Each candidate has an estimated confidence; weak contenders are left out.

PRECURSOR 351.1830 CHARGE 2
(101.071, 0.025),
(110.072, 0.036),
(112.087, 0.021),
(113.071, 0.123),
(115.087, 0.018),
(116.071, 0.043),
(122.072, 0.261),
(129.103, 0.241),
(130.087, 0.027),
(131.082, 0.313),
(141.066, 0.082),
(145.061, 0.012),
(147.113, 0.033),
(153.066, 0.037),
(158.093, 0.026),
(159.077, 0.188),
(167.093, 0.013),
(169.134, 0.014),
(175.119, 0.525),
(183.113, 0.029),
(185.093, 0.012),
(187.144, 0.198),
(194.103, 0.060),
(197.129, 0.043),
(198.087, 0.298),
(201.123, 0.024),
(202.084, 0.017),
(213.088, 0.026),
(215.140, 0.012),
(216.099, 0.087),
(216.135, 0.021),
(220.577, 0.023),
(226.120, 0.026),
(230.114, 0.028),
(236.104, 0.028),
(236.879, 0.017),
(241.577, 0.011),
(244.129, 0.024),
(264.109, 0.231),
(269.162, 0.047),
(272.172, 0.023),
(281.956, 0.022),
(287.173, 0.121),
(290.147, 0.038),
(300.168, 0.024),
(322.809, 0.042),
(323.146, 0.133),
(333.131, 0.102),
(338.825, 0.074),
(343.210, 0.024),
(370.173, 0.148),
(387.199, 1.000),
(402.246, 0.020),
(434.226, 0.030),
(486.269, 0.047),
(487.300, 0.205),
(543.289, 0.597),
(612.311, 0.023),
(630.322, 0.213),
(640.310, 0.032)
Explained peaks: 175.12 = y1 +R, 290.15 = y2 +D, 387.20 = y3 +P, 486.27 = y4 +V, 543.29 = y5 +G, 630.32 = y6 +S, 159.08 = b2 +AS, 216.10 = b3 +G, 158.09 = y1-NH3, 370.17 = y3-NH3, 612.31 = y6-H2O, 141.07 = b2-H2O, 198.09 = b3-H2O, 131.08 = a2, 145.06 = internal SG, 169.13 = internal VP-CO, 185.09 = internal PD-CO, 197.13 = internal VP, 213.09 = internal PD, 226.12 = internal SGV-H2O, 244.13 = internal SGV, 112.09 = Imm-R-NH3
Possible peptides: {"ASGVPDR": "confident"}
Mods: none; Chemical formula: C28H48N10O11; Precursor mass error: +1.5 ppm; Matched intensity: 61%; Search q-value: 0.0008; Observed mass: 700.351 Da; Order not shown by the fragments: none

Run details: The digesting enzyme was trypsin. Mass spectrometer used: Orbitrap Fusion. Processing: isotope clusters collapsed and converted to charge 1; other peaks left as measured.